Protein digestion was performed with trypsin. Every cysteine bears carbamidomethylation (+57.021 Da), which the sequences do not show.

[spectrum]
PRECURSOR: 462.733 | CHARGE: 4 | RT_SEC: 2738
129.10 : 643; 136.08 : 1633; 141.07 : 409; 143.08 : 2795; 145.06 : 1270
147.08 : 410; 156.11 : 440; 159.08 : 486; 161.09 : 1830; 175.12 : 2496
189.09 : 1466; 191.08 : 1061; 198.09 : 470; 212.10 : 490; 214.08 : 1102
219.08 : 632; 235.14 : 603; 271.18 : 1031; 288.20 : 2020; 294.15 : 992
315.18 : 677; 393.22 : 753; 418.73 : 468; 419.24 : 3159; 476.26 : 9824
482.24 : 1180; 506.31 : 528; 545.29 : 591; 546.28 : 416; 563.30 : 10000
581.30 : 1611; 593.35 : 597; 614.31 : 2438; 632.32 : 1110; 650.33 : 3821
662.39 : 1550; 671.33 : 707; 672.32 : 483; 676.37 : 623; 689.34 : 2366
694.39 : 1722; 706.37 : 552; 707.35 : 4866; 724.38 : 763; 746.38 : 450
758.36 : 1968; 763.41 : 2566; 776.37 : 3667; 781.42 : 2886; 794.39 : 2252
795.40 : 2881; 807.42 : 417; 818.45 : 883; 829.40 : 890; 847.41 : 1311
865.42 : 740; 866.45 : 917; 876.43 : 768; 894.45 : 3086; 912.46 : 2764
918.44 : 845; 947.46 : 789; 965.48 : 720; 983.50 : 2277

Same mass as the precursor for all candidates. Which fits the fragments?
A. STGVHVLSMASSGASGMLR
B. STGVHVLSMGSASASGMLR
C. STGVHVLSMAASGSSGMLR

C: STGVHVLSMAASGSSGMLR.

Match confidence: confident
Peaks accounted for:
mz,ion
141.07,int TG-H2O
143.08,int AA
145.06,int SG
159.08,int TG
161.09,a2
175.12,y1
189.09,b2
191.08,int SM-CO
219.08,int SM
271.18,y2-NH3
288.20,y2
294.15,int GVH
393.22,int GVHV
419.24,y3
476.26,y4
482.24,b5
545.29,y5-H2O
563.30,y5
581.30,b6
632.32,y6-H2O
650.33,y6
676.37,b7-H2O
689.34,y7-H2O
694.39,b7
707.35,y7
763.41,b8-H2O
776.37,y8-H2O
781.42,b8
794.39,y8
847.41,y9-H2O
865.42,y9
894.45,b9-H2O
912.46,b9
918.44,y10-H2O
965.48,b10-H2O
983.50,b10